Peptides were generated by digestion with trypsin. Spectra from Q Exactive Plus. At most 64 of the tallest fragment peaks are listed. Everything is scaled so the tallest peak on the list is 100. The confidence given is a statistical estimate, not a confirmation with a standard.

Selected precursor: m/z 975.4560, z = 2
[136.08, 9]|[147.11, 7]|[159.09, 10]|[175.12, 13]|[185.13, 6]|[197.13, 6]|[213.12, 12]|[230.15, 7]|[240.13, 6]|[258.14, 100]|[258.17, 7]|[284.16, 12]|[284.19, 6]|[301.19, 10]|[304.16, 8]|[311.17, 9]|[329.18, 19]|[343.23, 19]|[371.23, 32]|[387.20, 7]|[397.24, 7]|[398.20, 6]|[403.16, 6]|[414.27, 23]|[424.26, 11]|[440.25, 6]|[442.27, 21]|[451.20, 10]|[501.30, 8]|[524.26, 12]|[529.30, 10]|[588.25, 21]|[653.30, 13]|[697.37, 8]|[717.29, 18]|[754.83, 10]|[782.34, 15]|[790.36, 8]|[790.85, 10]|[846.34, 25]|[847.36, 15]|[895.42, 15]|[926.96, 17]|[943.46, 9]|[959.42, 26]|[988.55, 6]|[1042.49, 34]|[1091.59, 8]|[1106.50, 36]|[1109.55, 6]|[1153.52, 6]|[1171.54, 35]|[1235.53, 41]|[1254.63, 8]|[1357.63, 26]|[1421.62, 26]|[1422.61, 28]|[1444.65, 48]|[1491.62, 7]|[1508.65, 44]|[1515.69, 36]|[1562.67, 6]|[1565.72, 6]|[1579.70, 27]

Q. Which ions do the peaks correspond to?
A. 159.09 imm W, 175.12 y1, 185.13 int. LA, 230.15 a3, 240.13 b3-H2O, 258.14 b3, 304.16 y2, 343.23 a4, 371.23 b4, 403.16 int. SWE, 414.27 a5, 424.26 b5-H2O, 442.27 b5, 451.20 y3, 501.30 a6, 524.26 y4-CH4SO, 529.30 b6, 588.25 y4, 653.30 y5-CH4SO, 697.37 b7-H2O, 717.29 y5, 754.83 y11^2+, 782.34 y6-CH4SO, 790.36 y12^2+, 846.34 y6, 895.42 y7-CH4SO, 943.46 p-CH4SO^2+, 959.42 y7, 1042.49 y8-CH4SO, 1106.50 y8, 1171.54 y9-CH4SO, 1235.53 y9, 1421.62 y10, 1422.61 y10 M+1, 1444.65 y11-CH4SO, 1491.62 y11-NH3, 1508.65 y11, 1515.69 y12-CH4SO, 1562.67 y12-NH3, 1579.70 y12

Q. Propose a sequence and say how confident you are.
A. SGLLASWEFLEEHM[Oxidation]ER (confidence 0.99)